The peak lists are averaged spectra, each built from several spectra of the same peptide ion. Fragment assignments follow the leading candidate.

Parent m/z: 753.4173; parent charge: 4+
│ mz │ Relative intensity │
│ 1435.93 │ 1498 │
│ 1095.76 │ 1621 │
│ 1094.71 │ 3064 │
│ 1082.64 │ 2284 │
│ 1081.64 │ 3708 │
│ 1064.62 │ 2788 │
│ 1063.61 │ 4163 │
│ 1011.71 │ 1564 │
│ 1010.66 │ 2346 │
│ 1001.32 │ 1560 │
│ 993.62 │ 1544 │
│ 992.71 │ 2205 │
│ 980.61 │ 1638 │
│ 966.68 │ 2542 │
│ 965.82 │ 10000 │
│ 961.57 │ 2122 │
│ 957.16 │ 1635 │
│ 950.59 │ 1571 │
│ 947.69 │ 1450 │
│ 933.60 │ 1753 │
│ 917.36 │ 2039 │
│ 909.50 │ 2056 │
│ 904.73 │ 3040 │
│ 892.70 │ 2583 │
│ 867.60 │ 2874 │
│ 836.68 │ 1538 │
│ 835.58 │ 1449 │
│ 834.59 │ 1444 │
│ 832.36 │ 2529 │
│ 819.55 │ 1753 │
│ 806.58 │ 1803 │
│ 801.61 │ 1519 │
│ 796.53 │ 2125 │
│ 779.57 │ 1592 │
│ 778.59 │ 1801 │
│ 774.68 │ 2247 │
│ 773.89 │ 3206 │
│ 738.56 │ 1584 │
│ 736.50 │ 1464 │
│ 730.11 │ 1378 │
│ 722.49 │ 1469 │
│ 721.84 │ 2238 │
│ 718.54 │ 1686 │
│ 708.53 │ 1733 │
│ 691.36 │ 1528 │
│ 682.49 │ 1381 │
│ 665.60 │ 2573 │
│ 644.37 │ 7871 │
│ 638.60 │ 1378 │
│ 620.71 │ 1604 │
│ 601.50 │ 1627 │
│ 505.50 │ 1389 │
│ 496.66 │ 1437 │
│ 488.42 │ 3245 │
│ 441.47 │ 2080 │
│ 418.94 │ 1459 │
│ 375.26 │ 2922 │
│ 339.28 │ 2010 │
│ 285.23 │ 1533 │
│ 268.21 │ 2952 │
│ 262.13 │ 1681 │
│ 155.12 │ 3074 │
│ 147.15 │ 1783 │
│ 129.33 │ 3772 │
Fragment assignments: 147.15 = y1; 262.13 = y2; 375.26 = y3; 488.42 = y4; 601.50 = y5; 738.56 = y6; 867.60 = y7; 980.61 = y8; 1094.71 = y9; 1435.93 = y12; 718.54 = y12^2; 832.36 = y14^2; 965.82 = y17^2; 644.37 = y17^3; 1001.32 = y18^2; 285.23 = b3; 682.49 = b6; 796.53 = b7; 909.50 = b8; 1010.66 = b9; 1081.64 = b10; 268.21 = b3-NH3; 778.59 = b7-H2O; 836.68 = b16-H2O^2; 129.33 = a2 or y1-H2O; 917.36 = y16^2 or b25^3; 1063.61 = b10-H2O or b20-H2O^2; 1011.71 = b9 13C; 1082.64 = b10 13C; 1095.76 = y9 13C
Proposed sequence: GVQFLHNLTAPGIVQNNLNIEHILLDK (confidence 99%)
Modified residues: none | Intensity explained: 55% | Bond coverage: 17 of 26

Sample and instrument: organism=Zea mays. Ions fragmented via HCD. The fragment scans are low resolution (about ±0.5 m/z).